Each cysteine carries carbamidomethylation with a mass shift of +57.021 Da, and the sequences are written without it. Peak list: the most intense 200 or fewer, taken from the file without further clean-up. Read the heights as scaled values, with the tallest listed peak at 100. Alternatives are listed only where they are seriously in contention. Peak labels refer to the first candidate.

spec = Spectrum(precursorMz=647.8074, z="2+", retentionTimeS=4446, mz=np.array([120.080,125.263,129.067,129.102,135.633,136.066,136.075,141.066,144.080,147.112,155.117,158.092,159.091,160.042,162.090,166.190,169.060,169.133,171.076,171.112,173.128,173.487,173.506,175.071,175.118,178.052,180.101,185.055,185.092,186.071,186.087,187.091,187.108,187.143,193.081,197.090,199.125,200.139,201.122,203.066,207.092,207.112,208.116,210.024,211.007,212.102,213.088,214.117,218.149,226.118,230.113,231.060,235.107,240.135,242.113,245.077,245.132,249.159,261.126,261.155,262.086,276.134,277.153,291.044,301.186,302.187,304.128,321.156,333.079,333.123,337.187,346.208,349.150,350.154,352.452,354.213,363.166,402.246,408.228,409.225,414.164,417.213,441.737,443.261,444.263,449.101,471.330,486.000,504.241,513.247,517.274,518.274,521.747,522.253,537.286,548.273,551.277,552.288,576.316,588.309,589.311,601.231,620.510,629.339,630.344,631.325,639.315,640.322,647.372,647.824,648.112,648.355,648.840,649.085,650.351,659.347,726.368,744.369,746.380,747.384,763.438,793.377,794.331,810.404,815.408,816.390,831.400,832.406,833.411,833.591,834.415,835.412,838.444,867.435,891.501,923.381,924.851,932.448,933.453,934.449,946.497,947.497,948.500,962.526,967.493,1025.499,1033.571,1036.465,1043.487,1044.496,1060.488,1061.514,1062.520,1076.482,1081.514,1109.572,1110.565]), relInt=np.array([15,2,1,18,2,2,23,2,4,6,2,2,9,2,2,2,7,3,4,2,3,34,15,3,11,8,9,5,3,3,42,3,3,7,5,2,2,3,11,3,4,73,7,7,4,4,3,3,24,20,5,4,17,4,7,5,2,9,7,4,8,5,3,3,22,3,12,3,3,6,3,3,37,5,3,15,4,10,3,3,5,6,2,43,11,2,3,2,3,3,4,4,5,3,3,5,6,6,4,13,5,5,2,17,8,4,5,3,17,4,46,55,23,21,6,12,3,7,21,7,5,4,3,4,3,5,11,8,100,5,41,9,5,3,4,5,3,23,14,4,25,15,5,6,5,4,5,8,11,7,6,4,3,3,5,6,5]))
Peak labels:
- 120.080: immonium F
- 159.091: immonium W
- 200.139: y2-H2O
- 201.122: y2-NH3
- 207.112: a2
- 208.116: a2 13C
- 218.149: y2
- 235.107: b2
- 346.208: y3
- 354.213: internal-PQK
- 363.166: b3
- 443.261: y4
- 444.263: y4 13C
- 521.747: y9-H2O²⁺
- 522.253: y9-H2O²⁺ 13C
- 629.339: y5
- 630.344: y5 13C
- 744.369: y6
- 831.400: y7
- 832.406: y7 13C
- 932.448: y8
- 933.453: y8 13C
- 934.449: y8 13C2
- 1043.487: y9-NH3
- 1044.496: y9-NH3 13C
Ranked matches:
1. SFQTSDWPQKA - 0.99
Modified residues: none | Calculated mass: 1293.5990 Da | Error: +1.0 ppm | Matched intensity: 25% | Backbone bonds with an ion: 8 of 10 | From protein: H-2 class I histocompatibility antigen, D-37 alpha chain (H2-T23, P06339) | Protein positions: 347-357 | Taxon: Mus musculus | Measured neutral mass: 1293.600 Da | Residues the ladder does not order: S1-F2, K10-A11
Likely co-fragmented peptide: ANYISSAADNIR/2 at m/z 647.82, with y1 175.118, b2 186.087, b3 349.150, y3 402.246, y4 517.274, y5 588.309, y6 659.347, y7 746.380, y8 833.411, y9 946.497

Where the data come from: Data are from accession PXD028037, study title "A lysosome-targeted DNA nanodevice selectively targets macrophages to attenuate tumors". The sample comes from Mus musculus. Proteins were cut into peptides with trypsin. Spectra were recorded on Orbitrap Fusion Lumos using HCD fragmentation.